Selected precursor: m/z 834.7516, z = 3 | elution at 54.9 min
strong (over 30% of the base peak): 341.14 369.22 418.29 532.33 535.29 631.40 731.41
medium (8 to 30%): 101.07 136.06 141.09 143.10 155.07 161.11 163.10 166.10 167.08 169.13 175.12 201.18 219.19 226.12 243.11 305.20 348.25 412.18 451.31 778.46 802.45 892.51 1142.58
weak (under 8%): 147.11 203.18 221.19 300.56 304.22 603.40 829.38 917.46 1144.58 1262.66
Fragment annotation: [(175.12, "y1"), (369.22, "y3"), (829.38, "y7"), (418.29, "b1"), (532.33, "b2"), (631.40, "b3"), (778.46, "b4"), (892.51, "b5"), (1262.66, "b8"), (535.29, "y5-H3PO4"), (731.41, "y7-H3PO4"), (802.45, "y8-H3PO4"), (917.46, "y9-H3PO4"), (1142.58, "y11-H3PO4"), (603.40, "a3"), (226.12, "internal QP"), (243.11, "internal NQ"), (341.14, "internal PQD"), (412.18, "internal PQDA"), (101.07, "immonium Q")]
Rank 1: [+304.2054]-INVFNQNQPQDAPVPS[+79.9663]PPR
Certainty: firm
Alternatives: nothing close
Elemental formula: C100[13C]7H169N31[15N]O35P
Calculated monoisotopic mass: 2501.2371 Da
Bond coverage: 9 of 18
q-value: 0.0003
Protein match: Drebrin-like protein (Abp1, Q9VU84)
Protein positions: 313-331
Taxon: Drosophila melanogaster
Measured neutral mass: 2501.233 Da

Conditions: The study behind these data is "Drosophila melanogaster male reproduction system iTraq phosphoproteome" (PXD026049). organism=Drosophila melanogaster. The study asks how Wolbachia (wMel) infection changes the phosphoproteome of the male reproductive system of Drosophila melanogaster, in relation to spermatogenesis. Male reproductive systems from Wolbachia-infected flies and uninfected (Wolbachia-free) flies were compared in three biological replicates each using iTRAQ labelling and phosphopeptide enrichment. Recorded for this sample: material: male reproductive system (testis, accessory gland, ejaculatory duct, ejaculatory bulb); extract: TiO2 phosphopeptide enrichment; mixed conditions: Wolbachia wMel-infected and uninfected males, 3 replicates each. Proteolytic enzyme: trypsin. For these measurements the instrument was Q Exactive HF and fragmentation was done by HCD.